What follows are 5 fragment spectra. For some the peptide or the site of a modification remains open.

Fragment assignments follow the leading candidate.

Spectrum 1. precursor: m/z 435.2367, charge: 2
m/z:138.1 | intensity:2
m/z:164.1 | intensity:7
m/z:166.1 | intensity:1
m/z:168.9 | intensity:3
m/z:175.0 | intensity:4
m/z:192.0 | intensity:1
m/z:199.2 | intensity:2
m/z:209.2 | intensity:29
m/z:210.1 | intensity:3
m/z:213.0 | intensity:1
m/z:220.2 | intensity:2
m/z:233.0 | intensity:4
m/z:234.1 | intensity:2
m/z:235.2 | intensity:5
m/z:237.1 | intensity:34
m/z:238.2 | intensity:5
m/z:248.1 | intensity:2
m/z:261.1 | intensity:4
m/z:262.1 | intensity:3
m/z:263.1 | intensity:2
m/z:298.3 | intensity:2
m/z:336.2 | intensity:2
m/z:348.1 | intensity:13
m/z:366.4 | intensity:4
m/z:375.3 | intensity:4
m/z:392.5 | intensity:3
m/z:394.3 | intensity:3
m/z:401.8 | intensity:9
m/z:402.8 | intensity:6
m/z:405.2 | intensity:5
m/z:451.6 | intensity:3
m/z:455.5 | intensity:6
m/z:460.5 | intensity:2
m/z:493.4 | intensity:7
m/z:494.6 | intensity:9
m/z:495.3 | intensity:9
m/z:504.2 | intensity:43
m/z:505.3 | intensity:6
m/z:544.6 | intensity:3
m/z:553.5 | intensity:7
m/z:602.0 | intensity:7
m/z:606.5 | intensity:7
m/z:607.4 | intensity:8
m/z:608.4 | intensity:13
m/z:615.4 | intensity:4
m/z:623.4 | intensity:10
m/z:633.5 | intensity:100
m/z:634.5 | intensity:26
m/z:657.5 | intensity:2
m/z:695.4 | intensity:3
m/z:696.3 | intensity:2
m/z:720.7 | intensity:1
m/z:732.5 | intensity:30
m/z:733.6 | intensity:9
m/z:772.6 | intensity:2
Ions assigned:
y(1) +R: 175.0
y(3) +MV: 405.2
y(4) +V: 504.2
y(5) +E: 633.5
y(6) +V: 732.5
b(2) +HV: 237.1
b(6): 695.4
y(5)-H2O: 615.4
b(3)-H2O: 348.1
a(2): 209.2
y(4) isotope: 505.3
y(5) isotope: 634.5
y(6) isotope: 733.6
Rank 1: HVEVMVR [85%]
Mods: none | Matched intensity: 63% | Protein: DNA-directed RNA polymerase subunit beta' (rpoC, P37871)

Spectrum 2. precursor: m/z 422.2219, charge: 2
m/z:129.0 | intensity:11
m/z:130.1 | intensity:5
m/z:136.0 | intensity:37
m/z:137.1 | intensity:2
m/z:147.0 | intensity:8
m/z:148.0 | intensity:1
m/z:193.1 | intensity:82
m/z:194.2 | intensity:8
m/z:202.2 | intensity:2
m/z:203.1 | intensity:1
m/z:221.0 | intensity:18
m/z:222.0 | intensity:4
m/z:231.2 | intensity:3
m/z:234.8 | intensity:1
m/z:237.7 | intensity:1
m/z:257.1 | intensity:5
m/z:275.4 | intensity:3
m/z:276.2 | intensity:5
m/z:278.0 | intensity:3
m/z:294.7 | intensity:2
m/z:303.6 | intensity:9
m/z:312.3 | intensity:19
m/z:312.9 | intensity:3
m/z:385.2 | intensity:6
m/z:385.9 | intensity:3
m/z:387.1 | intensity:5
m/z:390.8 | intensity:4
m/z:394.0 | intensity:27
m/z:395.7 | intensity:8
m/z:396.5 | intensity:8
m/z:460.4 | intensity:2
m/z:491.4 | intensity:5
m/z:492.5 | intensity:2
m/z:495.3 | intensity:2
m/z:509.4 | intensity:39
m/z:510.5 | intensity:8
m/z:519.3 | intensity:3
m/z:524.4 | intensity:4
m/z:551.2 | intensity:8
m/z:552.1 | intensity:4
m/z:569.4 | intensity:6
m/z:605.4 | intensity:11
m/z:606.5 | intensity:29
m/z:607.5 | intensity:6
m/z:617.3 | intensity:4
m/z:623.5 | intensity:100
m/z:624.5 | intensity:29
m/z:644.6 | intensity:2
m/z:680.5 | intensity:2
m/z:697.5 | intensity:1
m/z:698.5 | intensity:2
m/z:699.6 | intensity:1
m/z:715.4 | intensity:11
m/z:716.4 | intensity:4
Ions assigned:
y(1) +K: 147.0
y(2) +K: 275.4
y(4) +SF: 509.4
y(5) +N: 623.5
y(5)^2+: 312.3
y(6)^2+ +Y: 394.0
b(2) +GY: 221.0
b(5) +NSF: 569.4
y(4)-H2O: 491.4
y(5)-H2O: 605.4
y(5)-NH3: 606.5
b(5)-H2O: 551.2
b(6)-NH3: 680.5
a(2): 193.1
immonium Y: 136.0
y(4) isotope: 510.5
y(5)-NH3 isotope: 607.5
y(5) isotope: 624.5
Rank 1: GYNSFKK [80%]

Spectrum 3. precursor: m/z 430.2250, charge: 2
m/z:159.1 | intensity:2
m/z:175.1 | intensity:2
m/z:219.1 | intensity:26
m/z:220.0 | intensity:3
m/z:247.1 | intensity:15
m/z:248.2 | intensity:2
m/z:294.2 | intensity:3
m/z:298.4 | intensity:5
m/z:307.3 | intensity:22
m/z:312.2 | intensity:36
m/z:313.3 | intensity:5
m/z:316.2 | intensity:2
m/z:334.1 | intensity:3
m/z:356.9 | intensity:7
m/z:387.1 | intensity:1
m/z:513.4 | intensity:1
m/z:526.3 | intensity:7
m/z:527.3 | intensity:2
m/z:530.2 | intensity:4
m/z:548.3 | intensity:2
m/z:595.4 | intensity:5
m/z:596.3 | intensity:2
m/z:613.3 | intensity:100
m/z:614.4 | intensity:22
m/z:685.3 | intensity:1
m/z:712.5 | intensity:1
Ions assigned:
y(1) +R: 175.1
y(2) +H: 312.2
y(4) +VD: 526.3
y(5) +S: 613.3
y(5)^2+: 307.3
y(6)^2+ +V: 356.9
b(2) +FV: 247.1
b(3) +S: 334.1
b(5) +VD: 548.3
b(6) +H: 685.3
y(2)-H2O: 294.2
y(5)-H2O: 595.4
b(3)-H2O: 316.2
b(5)-H2O: 530.2
a(2): 219.1
y(4) isotope: 527.3
y(5) isotope: 614.4
Rank 1: FVSVDHR [90%]
Mods: none | Matched intensity: 92% | Protein: Ribosome-associated protein quality control protein P2 (rqcP2, P71020)

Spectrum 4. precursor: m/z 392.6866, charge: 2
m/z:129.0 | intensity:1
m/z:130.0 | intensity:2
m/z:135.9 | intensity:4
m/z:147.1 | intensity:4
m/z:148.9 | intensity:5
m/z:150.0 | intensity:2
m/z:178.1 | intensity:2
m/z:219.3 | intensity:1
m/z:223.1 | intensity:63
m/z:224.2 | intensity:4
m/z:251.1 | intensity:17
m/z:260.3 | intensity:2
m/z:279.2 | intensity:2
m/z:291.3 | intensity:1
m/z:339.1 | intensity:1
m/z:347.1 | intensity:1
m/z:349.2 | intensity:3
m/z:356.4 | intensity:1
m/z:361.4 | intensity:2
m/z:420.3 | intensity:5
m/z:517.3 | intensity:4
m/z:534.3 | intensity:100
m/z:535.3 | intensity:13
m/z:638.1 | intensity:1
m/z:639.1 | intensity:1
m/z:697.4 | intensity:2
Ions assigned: no assignments
Rank 1: no confident match

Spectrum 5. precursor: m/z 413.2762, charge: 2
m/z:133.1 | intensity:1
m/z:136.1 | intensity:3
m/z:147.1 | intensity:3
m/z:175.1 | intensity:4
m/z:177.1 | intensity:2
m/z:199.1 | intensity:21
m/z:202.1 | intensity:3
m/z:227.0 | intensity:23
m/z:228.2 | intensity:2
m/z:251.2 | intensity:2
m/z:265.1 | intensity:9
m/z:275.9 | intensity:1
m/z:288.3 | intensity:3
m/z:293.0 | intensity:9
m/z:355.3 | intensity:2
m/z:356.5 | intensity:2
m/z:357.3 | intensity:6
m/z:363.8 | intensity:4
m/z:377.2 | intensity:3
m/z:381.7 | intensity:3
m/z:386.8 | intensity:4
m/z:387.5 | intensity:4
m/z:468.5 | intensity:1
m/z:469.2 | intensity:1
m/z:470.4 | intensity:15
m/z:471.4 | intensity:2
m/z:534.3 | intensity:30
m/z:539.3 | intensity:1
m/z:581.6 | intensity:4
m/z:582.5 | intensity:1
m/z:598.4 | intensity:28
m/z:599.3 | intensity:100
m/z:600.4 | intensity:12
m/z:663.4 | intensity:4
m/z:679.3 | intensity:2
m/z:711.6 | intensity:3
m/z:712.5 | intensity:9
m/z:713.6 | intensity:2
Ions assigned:
y(1) +K: 147.1
y(3) +PI: 357.3
y(4) +L: 470.4
y(5) +E: 599.3
y(6) +I: 712.5
y(5)-H2O: 581.6
a(2): 199.1
y(4) isotope: 471.4
y(5)-H2O isotope: 582.5
y(5) isotope: 600.4
y(6) isotope: 713.6
Rank 1: IIELPIK [80%]

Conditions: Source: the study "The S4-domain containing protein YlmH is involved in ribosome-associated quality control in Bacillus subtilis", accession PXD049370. The sample derives from Bacillus subtilis subsp. subtilis str. 168. Experimental condition: strain: 168; material: cells; medium: LB; extract: anti-FLAG affinity pull-down, in-gel tryptic digest. Digested with trypsin. Instrument of acquisition: Q Exactive Plus. Fragment tolerance: 0.5 m/z.